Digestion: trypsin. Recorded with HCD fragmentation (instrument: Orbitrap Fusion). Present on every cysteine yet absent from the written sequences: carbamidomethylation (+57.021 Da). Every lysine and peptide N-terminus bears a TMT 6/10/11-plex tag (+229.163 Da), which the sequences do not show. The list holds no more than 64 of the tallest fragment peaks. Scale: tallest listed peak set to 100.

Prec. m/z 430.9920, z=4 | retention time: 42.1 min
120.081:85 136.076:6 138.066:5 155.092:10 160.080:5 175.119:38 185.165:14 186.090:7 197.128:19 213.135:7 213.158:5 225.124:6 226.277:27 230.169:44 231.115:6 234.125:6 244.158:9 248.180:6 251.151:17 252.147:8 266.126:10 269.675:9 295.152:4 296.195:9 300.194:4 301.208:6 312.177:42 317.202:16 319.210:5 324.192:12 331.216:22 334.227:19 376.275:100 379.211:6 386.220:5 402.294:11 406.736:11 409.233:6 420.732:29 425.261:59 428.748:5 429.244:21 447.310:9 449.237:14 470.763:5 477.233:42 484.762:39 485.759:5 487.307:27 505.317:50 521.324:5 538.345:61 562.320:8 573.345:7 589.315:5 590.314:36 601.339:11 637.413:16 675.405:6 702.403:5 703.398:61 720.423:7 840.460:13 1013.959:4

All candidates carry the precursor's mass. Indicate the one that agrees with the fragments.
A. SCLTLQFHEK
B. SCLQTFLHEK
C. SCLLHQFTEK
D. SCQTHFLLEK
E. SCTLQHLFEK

The answer is C. Matched b and y fragment ions: 5 for A, 5 for B, 9 for C, 4 for D and 4 for E.

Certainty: 99%
Fragment assignments:
376.275 → y1 +K
505.317 → y2 +E
317.202 → b1 +S
477.233 → b2 +C
590.314 → b3 +L
703.398 → b4 +L
840.460 → b5 +H
420.732 → b5^2+
484.762 → b6^2+ +Q
487.307 → y2-18
244.158 → y2-18^2+
449.237 → a2
562.320 → a3
675.405 → a4
251.151 → internal LH
266.126 → internal HQ
379.211 → internal LHQ
120.081 → Imm-F
230.169 → whole tag